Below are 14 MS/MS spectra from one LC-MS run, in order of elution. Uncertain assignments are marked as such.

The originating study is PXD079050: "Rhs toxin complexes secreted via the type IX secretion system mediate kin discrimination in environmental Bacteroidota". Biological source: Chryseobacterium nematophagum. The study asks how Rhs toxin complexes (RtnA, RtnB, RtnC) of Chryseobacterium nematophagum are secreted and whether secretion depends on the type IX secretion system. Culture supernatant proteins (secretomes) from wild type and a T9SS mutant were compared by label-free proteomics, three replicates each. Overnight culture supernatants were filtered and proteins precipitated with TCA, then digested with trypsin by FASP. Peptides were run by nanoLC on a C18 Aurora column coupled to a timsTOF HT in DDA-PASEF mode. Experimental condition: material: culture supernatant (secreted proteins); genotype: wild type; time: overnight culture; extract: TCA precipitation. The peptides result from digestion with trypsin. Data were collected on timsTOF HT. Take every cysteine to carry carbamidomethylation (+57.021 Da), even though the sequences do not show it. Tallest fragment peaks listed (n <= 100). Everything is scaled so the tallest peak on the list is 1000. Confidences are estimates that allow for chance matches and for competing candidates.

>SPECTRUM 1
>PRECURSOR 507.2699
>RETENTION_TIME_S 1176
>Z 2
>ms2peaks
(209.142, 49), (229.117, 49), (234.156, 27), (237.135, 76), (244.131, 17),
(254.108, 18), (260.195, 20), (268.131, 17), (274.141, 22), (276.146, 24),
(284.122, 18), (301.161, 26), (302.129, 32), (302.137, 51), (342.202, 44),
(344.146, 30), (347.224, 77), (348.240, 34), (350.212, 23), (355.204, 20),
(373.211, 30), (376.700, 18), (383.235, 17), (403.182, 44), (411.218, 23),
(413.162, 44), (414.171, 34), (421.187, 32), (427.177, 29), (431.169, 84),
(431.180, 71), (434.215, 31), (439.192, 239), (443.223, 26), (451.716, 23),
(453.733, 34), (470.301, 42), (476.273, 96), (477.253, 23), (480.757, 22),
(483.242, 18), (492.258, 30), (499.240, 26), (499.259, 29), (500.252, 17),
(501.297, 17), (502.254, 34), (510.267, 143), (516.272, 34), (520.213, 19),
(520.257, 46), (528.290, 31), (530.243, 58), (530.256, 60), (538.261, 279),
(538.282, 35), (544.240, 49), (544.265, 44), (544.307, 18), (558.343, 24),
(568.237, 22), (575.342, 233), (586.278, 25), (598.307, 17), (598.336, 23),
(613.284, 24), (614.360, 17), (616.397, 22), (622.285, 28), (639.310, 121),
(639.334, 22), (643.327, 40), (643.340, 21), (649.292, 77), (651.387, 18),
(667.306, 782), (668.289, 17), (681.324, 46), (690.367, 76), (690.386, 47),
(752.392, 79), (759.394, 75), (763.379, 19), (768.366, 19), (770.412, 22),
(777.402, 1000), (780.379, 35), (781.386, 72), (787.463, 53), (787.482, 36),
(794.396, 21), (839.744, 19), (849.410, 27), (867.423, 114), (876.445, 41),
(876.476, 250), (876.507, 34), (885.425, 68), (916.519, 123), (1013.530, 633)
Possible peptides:
* HVSDVELSK - 0.99
PTMs: none
Calculated mass: 1012.5189 Da
Precursor error: +6.2 ppm
Observed mass: 1012.525 Da
Ion assignments:
y4: 476.273
y5: 575.342
y6: 690.367
y7: 777.402
y8: 876.476
b2: 237.135
b4: 439.192
b5: 538.261
b6: 667.306
b8: 867.423
b8^2+: 434.215
y7-H2O: 759.394
b4-H2O: 421.187
b5-H2O: 520.257
b6-H2O: 649.292
b8-H2O: 849.410
a2: 209.142
a5: 510.267
a6: 639.310
prec: 1013.530
internal VE: 229.117
internal VSD-H2O: 284.122
internal VSD: 302.137
internal VEL: 342.202
internal DVE: 344.146
internal SDVE: 431.180

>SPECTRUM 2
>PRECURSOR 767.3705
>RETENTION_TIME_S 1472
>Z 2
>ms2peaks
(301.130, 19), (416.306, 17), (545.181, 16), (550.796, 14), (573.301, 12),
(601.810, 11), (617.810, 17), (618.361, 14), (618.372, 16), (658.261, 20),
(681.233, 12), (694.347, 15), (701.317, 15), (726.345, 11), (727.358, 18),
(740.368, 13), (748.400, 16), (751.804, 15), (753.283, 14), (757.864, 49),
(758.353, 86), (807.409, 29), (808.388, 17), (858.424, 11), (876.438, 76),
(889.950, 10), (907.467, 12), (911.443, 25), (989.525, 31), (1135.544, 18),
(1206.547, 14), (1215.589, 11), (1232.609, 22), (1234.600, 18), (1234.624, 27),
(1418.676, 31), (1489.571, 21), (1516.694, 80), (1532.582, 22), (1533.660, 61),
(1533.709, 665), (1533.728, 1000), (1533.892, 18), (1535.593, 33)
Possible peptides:
* DADDQIEESDRIK - 0.90
PTMs: none
Calculated mass: 1532.6954 Da
Precursor error: +20.2 ppm
Observed mass: 1532.726 Da
Ion assignments:
y3: 416.306
y5: 618.361
y7: 876.438
y8: 989.525
y10: 1232.609
y12: 1418.676
b5: 545.181
b6: 658.261
y7-H2O: 858.424
y10-NH3: 1215.589
y12-NH3^2+: 701.317
prec-H2O^2+: 758.353
prec: 1533.709

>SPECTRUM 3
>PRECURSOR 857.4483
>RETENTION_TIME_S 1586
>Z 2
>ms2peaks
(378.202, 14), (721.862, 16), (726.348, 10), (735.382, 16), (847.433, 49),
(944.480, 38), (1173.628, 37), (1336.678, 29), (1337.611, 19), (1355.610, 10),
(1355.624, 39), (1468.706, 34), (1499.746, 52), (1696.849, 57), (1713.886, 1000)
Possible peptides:
* ITYYTKNENNNLVK - 0.90
PTMs: none
Calculated mass: 1712.8733 Da
Precursor error: +5.1 ppm
Observed mass: 1712.882 Da
Ion assignments:
y8: 944.480
y10: 1173.628
y11: 1336.678
y12: 1499.746
b3: 378.202
b11: 1355.624
b12: 1468.706
b11-H2O: 1337.611
b12-NH3^2+: 726.348
prec: 1713.886

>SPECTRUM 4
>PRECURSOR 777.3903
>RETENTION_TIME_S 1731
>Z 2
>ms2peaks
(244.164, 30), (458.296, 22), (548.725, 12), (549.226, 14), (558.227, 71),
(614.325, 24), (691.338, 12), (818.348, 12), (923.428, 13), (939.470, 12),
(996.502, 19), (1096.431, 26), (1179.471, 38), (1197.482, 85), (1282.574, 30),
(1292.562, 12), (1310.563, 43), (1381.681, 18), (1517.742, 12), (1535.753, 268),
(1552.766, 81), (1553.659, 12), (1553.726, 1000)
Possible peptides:
* QPEFLSTHPSPGTR - 0.60
Observed mass: 1552.766 Da
Ion assignments:
y6: 614.325
y9: 939.470
b8-NH3: 923.428
Likely co-fragmented peptide: GDRNDPYYDTIPK (2+), giving y2 244.164, y4 458.296, b5 558.227, b7 818.348, y8 996.502, b9 1096.431, b10 1197.482, b11 1310.563, y11 1381.681

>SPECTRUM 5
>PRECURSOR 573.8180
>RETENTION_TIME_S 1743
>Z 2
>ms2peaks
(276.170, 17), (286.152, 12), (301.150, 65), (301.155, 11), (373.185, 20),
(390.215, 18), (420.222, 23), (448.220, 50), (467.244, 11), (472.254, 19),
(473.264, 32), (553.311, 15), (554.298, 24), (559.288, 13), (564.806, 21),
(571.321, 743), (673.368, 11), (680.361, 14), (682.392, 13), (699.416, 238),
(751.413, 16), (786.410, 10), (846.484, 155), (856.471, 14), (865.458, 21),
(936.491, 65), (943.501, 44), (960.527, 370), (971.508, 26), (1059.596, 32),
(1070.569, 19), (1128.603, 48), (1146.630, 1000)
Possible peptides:
* SVNFKPLADR - 0.99
PTMs: none
Calculated mass: 1145.6193 Da
Precursor error: +1.9 ppm
Observed mass: 1145.621 Da
Ion assignments:
y5: 571.321
y6: 699.416
y7: 846.484
y8: 960.527
y9: 1059.596
b3: 301.150
b4: 448.220
b6: 673.368
y5-H2O: 553.311
y5-NH3: 554.298
y6-NH3: 682.392
y8-NH3: 943.501
y8-NH3^2+: 472.254
b5-NH3: 559.288
a4: 420.222
prec: 1146.630
internal FK: 276.170
internal NFK: 390.215

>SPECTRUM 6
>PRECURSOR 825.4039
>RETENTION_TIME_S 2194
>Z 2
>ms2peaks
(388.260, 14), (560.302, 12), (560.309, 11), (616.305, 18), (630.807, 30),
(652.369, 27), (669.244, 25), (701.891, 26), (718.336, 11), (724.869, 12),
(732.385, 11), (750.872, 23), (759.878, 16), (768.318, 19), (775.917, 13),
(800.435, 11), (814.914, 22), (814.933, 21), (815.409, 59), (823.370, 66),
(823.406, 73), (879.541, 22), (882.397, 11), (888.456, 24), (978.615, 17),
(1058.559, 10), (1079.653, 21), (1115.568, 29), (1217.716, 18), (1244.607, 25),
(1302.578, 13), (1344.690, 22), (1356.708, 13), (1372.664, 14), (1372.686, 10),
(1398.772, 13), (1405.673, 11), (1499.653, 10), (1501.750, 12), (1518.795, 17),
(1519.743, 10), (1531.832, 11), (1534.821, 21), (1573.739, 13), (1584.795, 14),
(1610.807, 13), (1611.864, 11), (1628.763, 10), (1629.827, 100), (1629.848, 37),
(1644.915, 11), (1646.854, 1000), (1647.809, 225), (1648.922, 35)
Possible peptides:
* YIEEGGIDVNGLENK - 0.90
PTMs: none
Calculated mass: 1648.7944 Da
Precursor error: -0.7 ppm
Observed mass: 1648.793 Da
Ion assignments:
y5: 560.302
y10: 1058.559
y11: 1115.568
y12: 1244.607

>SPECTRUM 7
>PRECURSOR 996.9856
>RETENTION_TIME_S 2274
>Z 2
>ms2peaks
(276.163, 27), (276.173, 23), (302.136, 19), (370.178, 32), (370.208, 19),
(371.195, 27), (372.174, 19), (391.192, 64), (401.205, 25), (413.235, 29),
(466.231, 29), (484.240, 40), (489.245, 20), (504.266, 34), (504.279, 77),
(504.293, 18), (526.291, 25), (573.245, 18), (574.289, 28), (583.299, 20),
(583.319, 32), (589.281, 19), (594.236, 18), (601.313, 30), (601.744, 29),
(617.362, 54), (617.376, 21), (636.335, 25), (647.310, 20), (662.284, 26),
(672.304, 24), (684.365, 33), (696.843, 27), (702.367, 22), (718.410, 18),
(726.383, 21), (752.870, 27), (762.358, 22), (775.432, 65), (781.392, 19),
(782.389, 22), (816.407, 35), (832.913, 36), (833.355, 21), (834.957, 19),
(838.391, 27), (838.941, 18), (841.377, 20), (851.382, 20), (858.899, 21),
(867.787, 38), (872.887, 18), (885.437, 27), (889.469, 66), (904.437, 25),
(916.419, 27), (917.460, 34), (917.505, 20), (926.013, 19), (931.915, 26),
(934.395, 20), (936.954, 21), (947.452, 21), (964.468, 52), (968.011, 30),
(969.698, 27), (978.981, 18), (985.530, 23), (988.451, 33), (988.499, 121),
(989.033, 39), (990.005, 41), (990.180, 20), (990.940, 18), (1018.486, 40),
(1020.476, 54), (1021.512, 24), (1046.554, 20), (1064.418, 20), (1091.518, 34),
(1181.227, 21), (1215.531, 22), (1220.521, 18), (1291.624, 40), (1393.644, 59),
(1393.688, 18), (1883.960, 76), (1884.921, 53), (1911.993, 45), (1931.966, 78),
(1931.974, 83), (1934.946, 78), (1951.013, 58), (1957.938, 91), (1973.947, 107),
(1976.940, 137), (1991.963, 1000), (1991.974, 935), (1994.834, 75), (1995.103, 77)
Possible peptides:
* VSDVSLTNSNSNGTLIDTR - 0.90
PTMs: none
Calculated mass: 1991.9760 Da
Precursor error: -9.7 ppm
Observed mass: 1991.957 Da
Ion assignments:
y2: 276.163
y3: 391.192
y4: 504.279
y5: 617.362
y6: 718.410
y7: 775.432
y8: 889.469
y12: 1291.624
y13^2+: 696.843
y18^2+: 947.452
b3: 302.136
b4: 401.205
b6: 601.313
b7: 702.367
b8: 816.407
b6-H2O: 583.299
b7-H2O: 684.365
b9-H2O: 885.437
prec-NH3^2+: 988.499

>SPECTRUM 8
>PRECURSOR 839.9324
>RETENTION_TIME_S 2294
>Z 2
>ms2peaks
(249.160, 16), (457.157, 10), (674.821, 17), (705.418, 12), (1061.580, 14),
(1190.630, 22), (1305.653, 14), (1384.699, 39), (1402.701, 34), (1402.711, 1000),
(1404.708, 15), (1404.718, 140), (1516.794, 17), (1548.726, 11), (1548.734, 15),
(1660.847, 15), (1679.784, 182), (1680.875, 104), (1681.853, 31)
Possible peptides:
* YIPDEDQLKELTSK - 0.90
PTMs: none
Calculated mass: 1677.8461 Da
Precursor error: +2.4 ppm
Observed mass: 1677.850 Da
Ion assignments:
y6: 705.418
y9: 1061.580
y10: 1190.630
y11: 1305.653
y12: 1402.711
y12-H2O: 1384.699
a2: 249.160
internal PDED: 457.157

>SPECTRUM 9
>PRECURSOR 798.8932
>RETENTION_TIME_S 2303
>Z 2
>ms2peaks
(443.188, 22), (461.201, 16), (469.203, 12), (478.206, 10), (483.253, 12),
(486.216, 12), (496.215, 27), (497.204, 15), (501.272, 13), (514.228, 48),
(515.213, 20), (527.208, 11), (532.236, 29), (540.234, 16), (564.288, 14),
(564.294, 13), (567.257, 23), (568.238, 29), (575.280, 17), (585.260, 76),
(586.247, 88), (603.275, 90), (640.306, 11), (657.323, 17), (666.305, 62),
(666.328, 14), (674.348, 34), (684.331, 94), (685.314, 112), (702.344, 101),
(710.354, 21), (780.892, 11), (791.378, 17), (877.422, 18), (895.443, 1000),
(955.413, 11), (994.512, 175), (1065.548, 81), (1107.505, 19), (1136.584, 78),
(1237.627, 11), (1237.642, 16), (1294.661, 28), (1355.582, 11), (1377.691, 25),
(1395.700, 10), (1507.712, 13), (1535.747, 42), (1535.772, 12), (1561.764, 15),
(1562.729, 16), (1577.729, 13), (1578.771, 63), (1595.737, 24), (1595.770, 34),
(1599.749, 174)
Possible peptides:
* SNTGTAAVPSFQNFR - 0.99
PTMs: none
Calculated mass: 1595.7692 Da
Precursor error: +1.6 ppm
Observed mass: 1595.772 Da
Ion assignments:
y4: 564.288
y7: 895.443
y8: 994.512
y9: 1065.548
y10: 1136.584
y11: 1237.627
y12: 1294.661
y13: 1395.700
b5: 461.201
b6: 532.236
b7: 603.275
b8: 702.344
y13-H2O: 1377.691
b5-H2O: 443.188
b6-H2O: 514.228
b6-NH3: 515.213
b7-H2O: 585.260
b7-NH3: 586.247
b8-H2O: 684.331
b8-NH3: 685.314
a7: 575.280
a8: 674.348

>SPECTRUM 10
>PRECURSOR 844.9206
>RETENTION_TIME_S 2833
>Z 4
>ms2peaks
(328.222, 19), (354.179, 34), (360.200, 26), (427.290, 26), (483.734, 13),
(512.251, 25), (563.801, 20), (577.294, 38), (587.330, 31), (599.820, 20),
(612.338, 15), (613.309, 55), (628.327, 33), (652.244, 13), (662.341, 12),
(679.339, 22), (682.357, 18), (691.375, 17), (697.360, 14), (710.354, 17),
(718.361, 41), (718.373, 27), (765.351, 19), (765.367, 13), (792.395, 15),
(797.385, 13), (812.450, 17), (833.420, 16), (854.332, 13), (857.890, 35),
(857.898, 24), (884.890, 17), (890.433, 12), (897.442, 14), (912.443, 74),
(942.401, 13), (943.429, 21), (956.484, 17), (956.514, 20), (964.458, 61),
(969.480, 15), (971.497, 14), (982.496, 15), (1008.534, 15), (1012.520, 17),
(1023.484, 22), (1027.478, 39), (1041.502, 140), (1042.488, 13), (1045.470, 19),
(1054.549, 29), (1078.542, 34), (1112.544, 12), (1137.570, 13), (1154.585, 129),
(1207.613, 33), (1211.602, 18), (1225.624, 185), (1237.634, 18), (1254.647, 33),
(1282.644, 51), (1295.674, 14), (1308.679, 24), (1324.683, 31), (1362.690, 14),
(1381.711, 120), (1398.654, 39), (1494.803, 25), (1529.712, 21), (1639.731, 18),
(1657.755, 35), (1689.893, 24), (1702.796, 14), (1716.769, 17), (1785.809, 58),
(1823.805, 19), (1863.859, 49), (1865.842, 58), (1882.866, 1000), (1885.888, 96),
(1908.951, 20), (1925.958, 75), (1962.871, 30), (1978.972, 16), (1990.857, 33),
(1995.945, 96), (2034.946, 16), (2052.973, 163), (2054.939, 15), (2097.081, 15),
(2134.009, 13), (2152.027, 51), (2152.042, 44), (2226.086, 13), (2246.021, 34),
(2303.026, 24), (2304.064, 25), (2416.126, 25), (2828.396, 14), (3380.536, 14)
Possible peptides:
* FPHTTLEASGLAVGLPAGQMGNSEVGHMNLGAGR - 0.99
PTMs: none
Calculated mass: 3375.6452 Da
Precursor error: +2.4 ppm
Observed mass: 3375.653 Da
Ion assignments:
y4: 360.200
y6: 587.330
y7: 718.361
y9: 912.443
y14: 1398.654
y15: 1529.712
y15^2+: 765.351
y16: 1657.755
y17^2+: 857.890
y18: 1785.809
y19: 1882.866
y20: 1995.945
y21: 2052.973
y22: 2152.042
b6: 697.360
b8: 897.442
b10: 1041.502
b11: 1154.585
b12: 1225.624
b12^2+: 613.309
b13: 1324.683
b14: 1381.711
b15: 1494.803
y16-H2O: 1639.731
y18-NH3^2+: 884.890
y19-NH3: 1865.842
y21-H2O: 2034.946
y22-H2O: 2134.009
b9-H2O^2+: 483.734
b10-H2O: 1023.484
b10-H2O^2+: 512.251
b12-H2O: 1207.613
b14-H2O^2+: 682.357
internal PAGQ: 354.179
internal PHTTLE: 679.339

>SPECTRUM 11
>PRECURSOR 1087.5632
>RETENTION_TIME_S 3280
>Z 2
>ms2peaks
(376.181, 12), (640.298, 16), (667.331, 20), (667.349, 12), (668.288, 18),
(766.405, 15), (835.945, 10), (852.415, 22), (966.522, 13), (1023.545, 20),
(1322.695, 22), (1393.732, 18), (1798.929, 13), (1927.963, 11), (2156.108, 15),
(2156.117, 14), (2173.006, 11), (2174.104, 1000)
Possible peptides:
* VFEEYLAGELGSLVYKDNK - 0.90
PTMs: none
Calculated mass: 2173.0943 Da
Precursor error: +8.1 ppm
Observed mass: 2173.112 Da
Ion assignments:
y5: 667.349
y6: 766.405
y8: 966.522
y9: 1023.545
y12: 1322.695
y13: 1393.732
y17: 1927.963
b3: 376.181
b5: 668.288
b7: 852.415
b16: 1798.929
a5: 640.298
prec: 2174.104

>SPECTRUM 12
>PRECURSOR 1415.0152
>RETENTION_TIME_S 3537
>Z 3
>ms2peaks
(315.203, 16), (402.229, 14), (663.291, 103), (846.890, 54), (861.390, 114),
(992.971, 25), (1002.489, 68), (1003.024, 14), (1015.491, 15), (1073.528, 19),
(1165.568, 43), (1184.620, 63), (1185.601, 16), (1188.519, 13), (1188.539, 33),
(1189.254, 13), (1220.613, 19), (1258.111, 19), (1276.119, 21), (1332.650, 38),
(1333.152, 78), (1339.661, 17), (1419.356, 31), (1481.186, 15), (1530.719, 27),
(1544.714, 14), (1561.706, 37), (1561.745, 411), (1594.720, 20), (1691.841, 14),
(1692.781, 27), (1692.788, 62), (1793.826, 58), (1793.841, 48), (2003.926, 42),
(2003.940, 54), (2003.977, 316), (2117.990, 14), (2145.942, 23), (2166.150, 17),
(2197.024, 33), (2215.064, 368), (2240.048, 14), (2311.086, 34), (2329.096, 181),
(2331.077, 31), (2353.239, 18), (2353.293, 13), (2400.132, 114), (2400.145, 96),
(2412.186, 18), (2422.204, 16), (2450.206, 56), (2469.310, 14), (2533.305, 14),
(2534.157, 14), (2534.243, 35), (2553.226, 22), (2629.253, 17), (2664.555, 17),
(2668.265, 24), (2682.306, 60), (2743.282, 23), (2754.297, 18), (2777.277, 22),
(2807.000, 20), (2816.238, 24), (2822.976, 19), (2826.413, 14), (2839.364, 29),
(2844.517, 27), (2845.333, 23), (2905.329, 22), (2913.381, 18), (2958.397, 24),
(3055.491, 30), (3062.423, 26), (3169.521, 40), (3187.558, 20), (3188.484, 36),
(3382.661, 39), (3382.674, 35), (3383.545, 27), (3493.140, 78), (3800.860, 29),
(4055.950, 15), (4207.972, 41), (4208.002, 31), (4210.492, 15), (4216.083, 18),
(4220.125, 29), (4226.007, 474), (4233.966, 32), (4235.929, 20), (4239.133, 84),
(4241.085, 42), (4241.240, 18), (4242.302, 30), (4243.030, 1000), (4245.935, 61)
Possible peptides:
* YQWGQPTPLITQSDDIANPNPITMPLYNGNNSWNSPAK - 0.90
PTMs: none
Calculated mass: 4242.0117 Da
Precursor error: +2.9 ppm
Observed mass: 4242.024 Da
Ion assignments:
y3: 315.203
y4: 402.229
y11: 1188.539
y14: 1561.745
y15: 1692.781
y15^2+: 846.890
y16: 1793.826
y18: 2003.977
y18^2+: 1002.489
y19: 2117.990
y20: 2215.064
y21: 2329.096
y22: 2400.145
y25: 2743.282
y27: 2958.397
y31: 3382.661
y31^2+: 1691.841
b5: 663.291
b7: 861.390
b10: 1184.620
b20: 2240.048
b22: 2450.206
b24: 2682.306
b27: 3055.491
b28: 3169.521
y14-NH3: 1544.714
y20-H2O: 2197.024
y21-H2O: 2311.086
b23-NH3: 2534.243
a22: 2422.204
prec: 4243.030

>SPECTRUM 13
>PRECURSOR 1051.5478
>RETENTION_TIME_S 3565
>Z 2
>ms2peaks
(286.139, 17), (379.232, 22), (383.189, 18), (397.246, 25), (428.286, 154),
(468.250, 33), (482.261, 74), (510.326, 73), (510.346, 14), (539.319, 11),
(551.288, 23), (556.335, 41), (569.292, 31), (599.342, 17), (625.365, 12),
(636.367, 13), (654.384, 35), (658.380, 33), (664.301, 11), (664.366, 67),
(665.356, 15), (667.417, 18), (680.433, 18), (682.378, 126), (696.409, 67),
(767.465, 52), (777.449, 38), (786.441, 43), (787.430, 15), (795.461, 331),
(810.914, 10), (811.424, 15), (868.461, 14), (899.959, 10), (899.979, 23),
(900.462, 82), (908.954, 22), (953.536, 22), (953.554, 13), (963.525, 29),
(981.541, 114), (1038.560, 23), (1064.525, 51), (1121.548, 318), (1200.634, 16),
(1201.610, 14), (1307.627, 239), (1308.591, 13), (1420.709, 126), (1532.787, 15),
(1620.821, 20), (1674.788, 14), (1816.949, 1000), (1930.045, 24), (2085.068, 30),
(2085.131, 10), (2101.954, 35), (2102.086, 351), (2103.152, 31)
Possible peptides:
* DGIPVSLIWGYDQTQPIAK as its M+1 isotope - 0.90
PTMs: none
Calculated mass: 2100.0892 Da
Observed mass: 2101.081 Da (M+1 peak)
Ion assignments:
y4: 428.286
y5: 556.335
y8: 900.462
y13: 1532.787
b3: 286.139
b4: 383.189
b5: 482.261
b6: 569.292
b7: 682.378
b8: 795.461
b9: 981.541
b10: 1038.560
b11: 1201.610
y5-NH3: 539.319
y16-NH3^2+: 899.979
b6-H2O: 551.288
b7-H2O: 664.366
b8-H2O: 777.449
b9-H2O: 963.525
a7: 654.384
a8: 767.465
internal IPVS: 397.246
internal PVSLI: 510.326
internal PVSLIW: 696.409

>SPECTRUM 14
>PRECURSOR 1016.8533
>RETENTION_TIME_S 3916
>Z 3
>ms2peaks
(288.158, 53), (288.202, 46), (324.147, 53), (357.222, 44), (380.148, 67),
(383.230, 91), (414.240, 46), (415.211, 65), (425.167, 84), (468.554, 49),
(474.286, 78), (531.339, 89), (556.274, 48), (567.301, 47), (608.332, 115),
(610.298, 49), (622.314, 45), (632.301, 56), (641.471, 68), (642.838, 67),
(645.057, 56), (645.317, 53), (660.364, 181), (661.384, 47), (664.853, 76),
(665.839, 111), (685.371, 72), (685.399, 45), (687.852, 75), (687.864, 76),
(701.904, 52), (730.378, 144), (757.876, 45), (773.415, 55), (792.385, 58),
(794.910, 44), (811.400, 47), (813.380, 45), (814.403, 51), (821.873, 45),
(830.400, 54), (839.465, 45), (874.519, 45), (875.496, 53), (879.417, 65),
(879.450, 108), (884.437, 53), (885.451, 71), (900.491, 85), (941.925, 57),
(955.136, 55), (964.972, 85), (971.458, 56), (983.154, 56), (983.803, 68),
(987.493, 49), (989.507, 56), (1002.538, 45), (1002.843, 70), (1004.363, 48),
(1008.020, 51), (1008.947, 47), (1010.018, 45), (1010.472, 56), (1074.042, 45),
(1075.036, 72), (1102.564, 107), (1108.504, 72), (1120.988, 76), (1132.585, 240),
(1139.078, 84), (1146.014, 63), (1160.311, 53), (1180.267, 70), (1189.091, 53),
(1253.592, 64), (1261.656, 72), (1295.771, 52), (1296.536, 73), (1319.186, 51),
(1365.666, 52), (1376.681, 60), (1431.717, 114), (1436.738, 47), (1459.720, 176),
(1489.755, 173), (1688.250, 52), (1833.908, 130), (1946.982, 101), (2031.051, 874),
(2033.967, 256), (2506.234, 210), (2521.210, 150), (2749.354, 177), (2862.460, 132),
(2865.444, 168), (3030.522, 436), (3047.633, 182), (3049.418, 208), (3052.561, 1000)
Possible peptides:
* SVLDKETESLLNMVDLEEETIEEVKR - 0.99
PTMs: none
Calculated mass: 3047.5220 Da
Precursor error: +5.3 ppm
Observed mass: 3047.538 Da
Ion assignments:
y5: 660.364
y9: 1132.585
y11^2+: 687.864
y12: 1489.755
y13^2+: 794.910
y15: 1833.908
y16: 1946.982
y18^2+: 1074.042
y20^2+: 1189.091
y21: 2506.234
y21^2+: 1253.592
y23: 2749.354
y24: 2862.460
y24^2+: 1431.717
b4: 415.211
b7: 773.415
b10: 1102.564
b11^2+: 608.332
y10-H2O^2+: 622.314
y16-H2O^2+: 964.972
b8-H2O: 884.437
b9-H2O: 971.458
b16-H2O^2+: 885.451